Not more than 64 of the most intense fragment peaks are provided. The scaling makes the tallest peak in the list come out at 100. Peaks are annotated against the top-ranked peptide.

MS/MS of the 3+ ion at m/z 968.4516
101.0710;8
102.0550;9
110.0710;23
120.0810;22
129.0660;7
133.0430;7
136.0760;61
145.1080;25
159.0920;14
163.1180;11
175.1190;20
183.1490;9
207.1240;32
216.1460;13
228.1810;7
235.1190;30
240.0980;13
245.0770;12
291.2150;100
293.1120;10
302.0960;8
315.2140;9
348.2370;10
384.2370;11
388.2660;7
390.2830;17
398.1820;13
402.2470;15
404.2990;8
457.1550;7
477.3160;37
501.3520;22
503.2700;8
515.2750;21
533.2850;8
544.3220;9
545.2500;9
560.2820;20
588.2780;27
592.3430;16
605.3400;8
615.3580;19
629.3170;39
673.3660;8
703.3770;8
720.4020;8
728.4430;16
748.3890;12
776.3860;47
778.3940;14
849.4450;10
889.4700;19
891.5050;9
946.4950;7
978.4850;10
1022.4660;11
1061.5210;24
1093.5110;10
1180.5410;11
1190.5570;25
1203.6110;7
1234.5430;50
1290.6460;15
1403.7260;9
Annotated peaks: 291.2150 [y1], 136.0760 [Imm-Y], 776.3860 [b5], 629.3170 [b4], 477.3160 [y3], 1190.5570 [b9], 145.1080 [whole tag], 1061.5210 [b8], 120.0810 [Imm-F], 515.2750 [b3], 889.4700 [b6], 390.2830 [y2], 592.3430 [y4], 159.0920 [Imm-W], 398.1820 [int(PWN)], 748.3890 [a5], 245.0770 [int(DE)], 1180.5410 [y9], 293.1120 [int(YE)], 849.4450 [y6], 978.4850 [y7], 1093.5110 [y8], 545.2500 [int(PWNF)], 102.0550 [Imm-E], 703.3770 [y5-NH3], 720.4020 [y5], 302.0960 [int(GDE)], 101.0710 [Imm-Q], 946.4950 [b7]
What it could be: {"(+144.10)-SPWNFLGDELYEQSDEEQDSVK(+144.10)": 0.99}
Mods: an iTRAQ 4-plex tag on the N-terminus and an iTRAQ 4-plex tag on K22; Intensity explained: 55%; From protein: Putative lipid scramblase CLPTM1 (Clptm1, Q8VBZ3); Location: 325-346; Species: Mus musculus; Neutral mass: 2902.333 Da

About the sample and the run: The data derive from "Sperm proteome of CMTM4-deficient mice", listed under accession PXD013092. Species sampled: Mus musculus. Sample details: material: sperm; itraq mix: Cmtm4 knockout and wild type. Digestion: trypsin. Data were collected on Q Exactive.